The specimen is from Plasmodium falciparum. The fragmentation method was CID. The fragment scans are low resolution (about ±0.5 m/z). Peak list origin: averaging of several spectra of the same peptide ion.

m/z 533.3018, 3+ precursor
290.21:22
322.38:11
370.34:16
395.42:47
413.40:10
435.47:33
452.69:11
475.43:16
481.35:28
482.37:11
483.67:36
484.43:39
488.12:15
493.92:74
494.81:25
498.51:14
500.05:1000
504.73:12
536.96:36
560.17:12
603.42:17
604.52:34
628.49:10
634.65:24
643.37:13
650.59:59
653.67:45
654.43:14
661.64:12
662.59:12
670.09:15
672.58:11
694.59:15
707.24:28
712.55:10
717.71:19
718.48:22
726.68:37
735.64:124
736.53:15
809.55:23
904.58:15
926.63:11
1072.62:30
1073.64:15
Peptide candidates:
1) KGIGGIPADADKNTIK: very strong
Mods: none
Chemical formula: C69H120N20O23
Theoretical neutral mass: 1596.8835 Da
Share of listed intensity explained: 17%
Bonds covered: 7 of 15
Peak identities: y_10 2+ at 536.96, y_13 2+ at 650.59, y_14 2+ at 707.24, y_6 at 718.48, y_15 2+ at 735.64, b_9 at 809.55, y_8 at 904.58, y_10 at 1072.62, y_10 iso1 at 1073.64